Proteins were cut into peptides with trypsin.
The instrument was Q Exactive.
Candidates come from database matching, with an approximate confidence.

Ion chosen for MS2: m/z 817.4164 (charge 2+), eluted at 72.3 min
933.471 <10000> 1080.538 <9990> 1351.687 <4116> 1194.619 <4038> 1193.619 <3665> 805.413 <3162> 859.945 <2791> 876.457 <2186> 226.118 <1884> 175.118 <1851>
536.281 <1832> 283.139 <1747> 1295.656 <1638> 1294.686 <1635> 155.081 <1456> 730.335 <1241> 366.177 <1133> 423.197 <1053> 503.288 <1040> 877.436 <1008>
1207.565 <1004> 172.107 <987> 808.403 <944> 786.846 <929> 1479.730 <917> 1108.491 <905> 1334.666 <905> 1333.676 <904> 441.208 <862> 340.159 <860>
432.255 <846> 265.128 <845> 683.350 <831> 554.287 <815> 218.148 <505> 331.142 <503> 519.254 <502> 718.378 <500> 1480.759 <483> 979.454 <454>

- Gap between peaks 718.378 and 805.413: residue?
  The peaks are 87.035 apart, matching serine (S) with residue mass 87.032.

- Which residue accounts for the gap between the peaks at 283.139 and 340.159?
  A gap of 57.020 fits glycine (G), residue mass 57.021.

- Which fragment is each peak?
  y1 +R 175.118 | y4 +GTV 432.255 | y5 +A 503.288 | y7 +SQ 718.378 | y8 +S 805.413 | y9 +A 876.457 | y10 +G 933.471 | y11 +F 1080.538 | y12 +L 1193.619 | y14 +GT 1351.687 | y15 +Q 1479.730 | b2 +GP 155.081 | b3 +Q 283.139 | b4 +G 340.159 | b5 +T 441.208 | b6 +L 554.287 | y14-H2O 1333.676 | y14-NH3 1334.666 | b3-H2O 265.128 | b5-H2O 423.197 | b6-H2O 536.281 | b7-H2O 683.350 | prec-H2O^2 808.403 | PQ internal 226.118 | y12 M+1 1194.619

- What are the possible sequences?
  GPQGTLFGASSQAGTVR
How sure: 0.99
Could also be: none close

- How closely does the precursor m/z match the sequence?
  Theoretical m/z = 817.4183, thus error = -2.3 ppm.

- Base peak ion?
  The ion y10 accounts for m/z 933.471: the last 10 residues (GASSQAGTVR), charge 1+.

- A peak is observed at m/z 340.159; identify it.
  m/z 340.159, ion b4, the first 4 residues (GPQG), charge 1+.

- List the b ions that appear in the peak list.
  b2, b3, b4, b5 and b6.